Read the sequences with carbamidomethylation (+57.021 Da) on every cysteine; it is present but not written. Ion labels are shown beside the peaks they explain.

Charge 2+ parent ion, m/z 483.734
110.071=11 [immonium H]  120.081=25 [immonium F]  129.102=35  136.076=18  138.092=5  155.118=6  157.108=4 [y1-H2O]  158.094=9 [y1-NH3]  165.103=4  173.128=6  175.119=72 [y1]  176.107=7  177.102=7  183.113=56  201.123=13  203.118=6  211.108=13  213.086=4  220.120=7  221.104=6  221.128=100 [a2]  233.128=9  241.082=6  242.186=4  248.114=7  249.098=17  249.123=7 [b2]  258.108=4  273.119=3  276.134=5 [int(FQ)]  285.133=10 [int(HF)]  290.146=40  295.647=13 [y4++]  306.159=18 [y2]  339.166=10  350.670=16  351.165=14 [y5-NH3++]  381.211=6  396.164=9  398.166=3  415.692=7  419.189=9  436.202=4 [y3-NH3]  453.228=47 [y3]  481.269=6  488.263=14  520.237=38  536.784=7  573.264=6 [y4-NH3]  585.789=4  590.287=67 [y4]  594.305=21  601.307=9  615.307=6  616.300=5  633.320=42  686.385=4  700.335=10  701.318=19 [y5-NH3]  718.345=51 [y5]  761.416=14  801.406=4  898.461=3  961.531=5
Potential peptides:
  TFQHFMR	almost certain
Chemical formula: C44H63N13O10S | Explained intensity: 47% | Protein: Histone-lysine N-methyltransferase SMYD3 (SMYD3, Q9H7B4) | Protein positions: 150-156 | Organism: Homo sapiens | Precursor neutral mass: 965.453 Da

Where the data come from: Derived from Homo sapiens. Which fragmentation method? HCD.